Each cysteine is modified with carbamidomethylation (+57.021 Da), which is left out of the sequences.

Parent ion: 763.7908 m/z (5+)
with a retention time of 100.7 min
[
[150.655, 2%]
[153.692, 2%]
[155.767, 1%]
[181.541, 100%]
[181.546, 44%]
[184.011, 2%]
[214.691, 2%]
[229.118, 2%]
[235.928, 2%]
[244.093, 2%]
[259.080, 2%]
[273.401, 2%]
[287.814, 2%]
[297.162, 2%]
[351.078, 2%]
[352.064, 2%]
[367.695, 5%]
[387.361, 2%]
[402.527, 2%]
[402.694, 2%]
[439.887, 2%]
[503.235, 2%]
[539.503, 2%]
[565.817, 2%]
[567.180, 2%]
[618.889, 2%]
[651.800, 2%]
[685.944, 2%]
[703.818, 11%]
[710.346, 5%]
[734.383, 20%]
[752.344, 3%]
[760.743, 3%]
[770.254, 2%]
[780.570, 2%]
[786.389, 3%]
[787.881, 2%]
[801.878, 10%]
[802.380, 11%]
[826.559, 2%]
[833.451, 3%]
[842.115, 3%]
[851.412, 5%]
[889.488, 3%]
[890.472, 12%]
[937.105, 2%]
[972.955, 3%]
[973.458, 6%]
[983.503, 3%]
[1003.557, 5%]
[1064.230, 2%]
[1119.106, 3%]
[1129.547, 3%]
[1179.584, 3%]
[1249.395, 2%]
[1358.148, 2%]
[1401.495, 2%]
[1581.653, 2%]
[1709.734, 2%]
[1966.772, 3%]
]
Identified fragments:
* 367.695 = y6++
* 503.235 = b4
* 703.818 = b13++
* 710.346 = b20+++
* 734.383 = y6
* 752.344 = b14++
* 801.878 = b15++
* 802.380 = b15++ iso1
* 833.451 = y7
* 851.412 = b16++
* 890.472 = y8
* 972.955 = b18++
* 973.458 = b18++ iso1
* 1003.557 = y9
Best candidate: HDLHVTSQQGSSEPVVQDLAQVVEEVIGVPQSFQK
Conf.: fairly confident
Calculated monoisotopic mass: 3813.9173 Da
Matched intensity: 30%
Protein: BAG family molecular chaperone regulator 1 (BAG1, Q99933)
Residues: 155-189
Organism: Homo sapiens
Observed mass: 3813.918 Da
Order not fixed by the main ion series: H1-H4, V5-E13, Q17-D18, L19-A20, Q21-V26, P30-K35

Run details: Sample from Homo sapiens. The sample: strain: HCT116; material: cells; genotype: RPN11 biotin-TEV tagged knock-in; treatment: in situ SDA UV crosslinking. Proteolytic enzyme: trypsin. The mass spectrometer used for acquisition was Orbitrap Eclipse.